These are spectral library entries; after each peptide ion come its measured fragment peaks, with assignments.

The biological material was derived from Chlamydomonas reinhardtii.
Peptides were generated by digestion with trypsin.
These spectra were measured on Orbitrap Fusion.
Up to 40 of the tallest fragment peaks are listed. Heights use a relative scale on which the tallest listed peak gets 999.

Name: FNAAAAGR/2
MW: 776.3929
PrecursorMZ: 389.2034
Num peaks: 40
111.044 22
115.087 42 int. AA-CO
120.081 999 immonium F
129.055 47
143.082 49 int. AA
158.092 137 y1-NH3
165.102 28
172.108 30
175.087 59
175.119 162 y1
186.087 38 int. NA
212.103 31
214.118 52 int. AAA
215.114 105 y2-NH3
217.097 328
223.064 39
228.065 39
232.140 73 y2
234.124 70 a2
245.092 214 b2-NH3
257.124 33 int. NAA
262.118 401 b2
286.151 117 y3-NH3
288.134 196
298.643 24
303.177 189 y3
314.150 37
316.129 52 b3-NH3
328.161 22 int. NAAA
333.155 107 b3
339.177 23
357.188 56 y4-NH3
359.171 242
374.214 712 y4
445.251 505 y5
499.263 22 y6-NH3
516.289 920 y6
526.273 32
613.305 110 y7-NH3
630.332 343 y7
Estimated probability: 0.99

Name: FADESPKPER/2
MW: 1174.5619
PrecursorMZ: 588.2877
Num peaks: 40
120.081 317 immonium F
150.787 448
150.794 291
151.029 267
175.119 555 y1
181.137 274
185.215 270
191.118 427 a2
199.082 264
218.150 307
238.103 287
249.599 275
322.561 300
334.139 466 b3
401.214 314 y3
412.717 299 y7-H2O 2+
479.236 647 y8 2+
494.587 337
506.778 291
514.752 537 y9 2+
530.629 266
539.269 320
626.361 999 y5
632.266 269
651.917 283
653.526 285
697.265 292
713.394 351 y6
714.396 373
728.267 319
746.049 297
770.152 274
824.455 309
825.431 273
868.436 268
874.761 270
939.259 379
957.462 755 y8
974.453 265
1081.969 337
Estimated probability: 0.99

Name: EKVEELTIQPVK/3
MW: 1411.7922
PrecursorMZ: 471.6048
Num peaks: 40
120.081 241
129.102 422 y1-H2O
136.076 305
147.113 377 y1
169.133 140 int. PV-CO
187.144 632 int. LT-CO
192.101 118
197.128 120 int. PV
201.123 125 int. VE-CO
215.139 325 int. LT
229.118 148 int. VE
240.134 248 b2-H2O
288.203 136
315.166 122
343.233 999 y3
351.166 159
406.214 165 b7-H2O 2+
440.253 135 int. TIQP
453.281 221 y4-H2O
454.265 627 y4-NH3
459.596 237
486.256 130 b4
529.345 138
545.303 143
559.320 191
584.376 518 y5
597.288 190 b5-H2O
598.326 152
600.383 242
615.298 197 b5
630.357 293
677.396 196
685.423 756 y6
729.425 679
759.401 121
798.507 117 y7
811.418 135 b7-H2O
867.478 166
868.482 210
1247.935 131
Estimated probability: 0.99

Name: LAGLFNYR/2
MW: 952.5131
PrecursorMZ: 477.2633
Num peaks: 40
120.081 130 immonium F
143.118 100
150.773 115
150.777 88
150.786 171
150.790 61
150.794 87
150.806 67
157.134 360 a2
176.643 61
185.128 265 b2
215.139 62
242.150 211 b3
326.090 68
336.893 61
378.102 67
411.461 65
435.199 68 y3-NH3
452.225 81 y3
481.987 64
565.273 76
566.933 63
575.928 72
582.268 70 y4-NH3
599.293 457 y4
662.599 63
686.907 61
697.435 63
712.341 113
712.377 125 y5
734.597 64
769.399 999 y6
778.057 67
809.021 66
840.436 470 y7
841.793 61
899.505 68
908.991 66
944.008 64
957.202 67
Estimated probability: 0.99

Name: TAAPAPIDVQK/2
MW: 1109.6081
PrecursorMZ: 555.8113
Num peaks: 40
141.102 294 int. AP-CO
145.097 306 a2
147.113 167 y1
150.769 192
150.773 193
150.778 239
150.788 239
150.792 221
150.796 186
169.097 260 int. AP
173.092 365 b2
195.487 143
239.443 147
244.129 244 b3
279.363 146
350.205 263 y6 2+
356.070 200
380.663 162
434.250 999 y8 2+
476.923 151
486.642 149
489.094 146
494.263 173 int. PAPID
546.831 157
552.117 144
597.820 153
601.863 146
615.367 147
699.404 751 y6
709.395 167
729.371 213
736.448 177
770.441 239 y7
832.805 148
865.488 335
867.493 471 y8
951.720 143
1026.570 156
1064.987 150
1090.141 159
Estimated probability: 0.99